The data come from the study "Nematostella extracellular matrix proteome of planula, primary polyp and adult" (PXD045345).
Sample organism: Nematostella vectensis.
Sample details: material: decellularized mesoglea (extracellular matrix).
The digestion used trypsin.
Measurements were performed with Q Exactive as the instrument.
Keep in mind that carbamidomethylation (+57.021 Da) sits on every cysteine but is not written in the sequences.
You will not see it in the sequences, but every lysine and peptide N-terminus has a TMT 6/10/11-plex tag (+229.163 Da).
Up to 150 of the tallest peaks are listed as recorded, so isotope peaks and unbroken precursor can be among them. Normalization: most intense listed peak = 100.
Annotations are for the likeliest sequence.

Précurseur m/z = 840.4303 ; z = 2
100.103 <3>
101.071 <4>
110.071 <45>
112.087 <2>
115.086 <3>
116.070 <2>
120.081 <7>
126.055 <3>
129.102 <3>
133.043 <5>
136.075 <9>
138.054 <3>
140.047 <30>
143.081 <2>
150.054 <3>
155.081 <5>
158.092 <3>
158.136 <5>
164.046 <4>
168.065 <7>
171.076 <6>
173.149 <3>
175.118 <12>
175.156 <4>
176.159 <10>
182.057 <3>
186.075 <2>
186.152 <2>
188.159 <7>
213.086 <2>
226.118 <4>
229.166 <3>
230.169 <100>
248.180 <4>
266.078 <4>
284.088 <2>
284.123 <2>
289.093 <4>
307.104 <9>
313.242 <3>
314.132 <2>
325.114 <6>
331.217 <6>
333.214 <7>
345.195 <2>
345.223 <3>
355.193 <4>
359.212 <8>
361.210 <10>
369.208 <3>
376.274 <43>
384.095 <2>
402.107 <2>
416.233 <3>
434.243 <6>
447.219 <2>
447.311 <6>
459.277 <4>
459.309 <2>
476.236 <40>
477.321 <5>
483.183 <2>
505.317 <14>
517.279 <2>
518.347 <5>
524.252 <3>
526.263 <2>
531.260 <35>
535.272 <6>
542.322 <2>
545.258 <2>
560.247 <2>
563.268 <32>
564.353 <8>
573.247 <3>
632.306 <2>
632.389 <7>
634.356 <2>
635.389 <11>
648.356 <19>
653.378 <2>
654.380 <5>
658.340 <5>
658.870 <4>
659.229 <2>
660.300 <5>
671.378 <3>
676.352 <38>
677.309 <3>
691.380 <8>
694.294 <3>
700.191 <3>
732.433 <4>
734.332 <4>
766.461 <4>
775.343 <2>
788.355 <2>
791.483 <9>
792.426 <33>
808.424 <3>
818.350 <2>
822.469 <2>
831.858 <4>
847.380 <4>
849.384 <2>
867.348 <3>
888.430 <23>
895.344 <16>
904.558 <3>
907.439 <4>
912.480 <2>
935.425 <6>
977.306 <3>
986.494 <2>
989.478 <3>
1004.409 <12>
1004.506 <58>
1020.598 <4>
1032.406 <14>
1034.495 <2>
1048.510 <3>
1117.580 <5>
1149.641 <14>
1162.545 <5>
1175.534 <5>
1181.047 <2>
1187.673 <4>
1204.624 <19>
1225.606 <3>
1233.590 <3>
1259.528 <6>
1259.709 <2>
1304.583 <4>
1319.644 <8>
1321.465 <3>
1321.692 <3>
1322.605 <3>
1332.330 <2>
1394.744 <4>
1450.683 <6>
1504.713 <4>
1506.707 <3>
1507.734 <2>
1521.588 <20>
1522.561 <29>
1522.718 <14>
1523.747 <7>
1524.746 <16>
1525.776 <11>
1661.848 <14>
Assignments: {"376.274": "y1 +K", "505.317": "y2 +E", "634.356": "y3 +E", "691.380": "y4 +G", "792.426": "y5 +T", "1004.506": "y7 +PD", "1117.580": "y8 +L", "1204.624": "y9 +S", "1319.644": "y10 +D", "361.210": "b1 +M", "476.236": "b2 +D", "563.268": "b3 +S", "676.352": "b4 +L", "888.430": "b6 +PD", "989.478": "b7 +T", "1175.534": "b9 +GE", "1304.583": "b10 +E", "986.494": "y7-H2O", "545.258": "b3-H2O", "658.340": "b4-H2O", "333.214": "a1", "535.272": "a3", "648.356": "a4", "314.132": "internal-PDT", "230.169": "tag ion"}
Candidate: MDSLPDTGEEK
Match probability: 0.99
PTMs: only the fixed ones
Molecular formula: C65[13C]8H120N14[15N]2O26S
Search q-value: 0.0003
Protein: RRM domain-containing protein (NEMVEDRAFT_v1g80463, A7RGR7)
Residues: 1-11
Species: Nematostella vectensis
Observed mass: 1678.846 Da